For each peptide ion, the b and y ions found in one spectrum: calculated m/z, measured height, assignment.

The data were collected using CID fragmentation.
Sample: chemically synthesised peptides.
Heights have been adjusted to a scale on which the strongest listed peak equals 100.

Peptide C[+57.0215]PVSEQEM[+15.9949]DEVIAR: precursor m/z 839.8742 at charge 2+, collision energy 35
246.16 8 y2
258.09 5 b2
357.16 57 b3
359.24 30 y3
444.19 12 b4
458.31 20 y4
553.76 3 y9(2+)
573.23 13 b5
587.35 28 y5
618.28 3 y10(2+)
661.80 7 y11(2+)
701.29 13 b6
702.38 27 y6
711.33 18 y12(2+)
759.86 30 y13(2+)
849.41 20 y7
977.37 5 b8
978.46 48 y8
1092.40 13 b9
1106.51 48 y9
1221.44 7 b10
1235.56 38 y10
1320.51 17 b11
1322.59 100 y11
1421.66 10 y12
1433.59 13 b12
1504.63 5 b13

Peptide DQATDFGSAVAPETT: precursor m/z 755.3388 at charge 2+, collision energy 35
315.13 1 b3
416.18 2 b4
447.21 52 y4
518.25 84 y5
531.20 4 b5
617.31 8 y6
678.27 12 b6
688.35 9 y7
735.29 2 b7
775.38 2 y8
822.33 8 b8
832.40 13 y9
893.36 8 b9
979.47 7 y10
992.43 100 b10
1063.47 72 b11
1094.50 5 y11
1195.55 2 y12
1289.56 6 b13

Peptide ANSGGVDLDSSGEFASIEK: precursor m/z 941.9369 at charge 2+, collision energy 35
276.16 3 y2
387.16 3 b5
389.24 12 y3
476.27 39 y4
484.24 2 y9(2+)
486.23 10 b6
547.31 20 y5
585.27 3 y11(2+)
601.26 13 b7
641.81 2 y12(2+)
694.38 35 y6
699.33 4 y13(2+)
714.34 18 b8
777.37 4 y15(2+)
805.88 8 y16(2+)
823.42 9 y7
829.37 33 b9
849.40 52 y17(2+)
880.44 44 y8
906.42 11 y18(2+)
916.40 15 b10
967.47 35 y9
1003.43 7 b11
1054.51 74 y10
1060.45 3 b12
1169.53 100 y11
1189.50 13 b13
1282.62 41 y12
1336.57 7 b14
1397.64 94 y13
1407.60 14 b15
1494.63 5 b16
1496.71 6 y14
1553.73 9 y15
1607.72 8 b17
1610.75 7 y16
1697.79 3 y17
1736.76 7 b18

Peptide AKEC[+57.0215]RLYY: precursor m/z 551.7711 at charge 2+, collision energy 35
182.08 7 y1
200.14 13 b2
323.16 1 b5(2+)
329.18 8 b3
345.14 15 y2
379.70 3 b6(2+)
452.21 12 y6(2+)
461.23 100 b7(2+)
489.21 1 b4
516.25 32 y7(2+)
614.33 6 y4
645.31 8 b5
758.40 22 b6
774.36 34 y5
903.40 88 y6
921.46 16 b7

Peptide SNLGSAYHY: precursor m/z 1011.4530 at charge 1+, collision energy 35
319.14 26 y2
372.19 4 b4
459.22 3 b5
482.20 25 y3
530.26 2 b6
553.24 10 y4
640.27 14 y5
693.32 10 b7
697.29 19 y6
810.38 24 y7
830.38 100 b8
924.42 2 y8

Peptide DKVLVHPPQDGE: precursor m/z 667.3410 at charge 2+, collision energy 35
244.13 5 b2
343.20 8 b3
439.70 2 y8(2+)
456.28 8 b4
507.79 6 b9(2+)
545.22 8 y5
555.35 22 b5
565.30 48 b10(2+)
593.81 8 b11(2+)
609.83 14 y11(2+)
642.27 100 y6
692.41 78 b6
779.33 38 y7
789.46 3 b7
878.40 15 y8
886.51 4 b8
991.48 28 y9
1014.57 5 b9
1090.55 24 y10

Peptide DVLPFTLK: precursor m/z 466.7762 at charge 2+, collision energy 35
215.10 53 b2
303.19 1 y5(2+)
328.19 32 b3
359.73 13 y6(2+)
605.37 86 y5
718.45 100 y6

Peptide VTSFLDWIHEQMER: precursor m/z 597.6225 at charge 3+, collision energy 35
201.12 4 b2
415.18 2 y6(2+)
471.73 2 y7(2+)
548.31 1 b5
564.77 8 y8(2+)
622.28 11 y9(2+)
678.82 15 y10(2+)
752.36 10 y11(2+)
795.87 100 y12(2+)
846.40 13 y13(2+)

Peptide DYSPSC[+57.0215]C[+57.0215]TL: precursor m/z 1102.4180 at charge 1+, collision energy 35
550.21 1 b5
553.21 5 y4
640.24 1 y5
710.24 6 b6
737.30 100 y6
824.33 50 y7
870.28 11 b7
971.32 19 b8
987.39 1 y8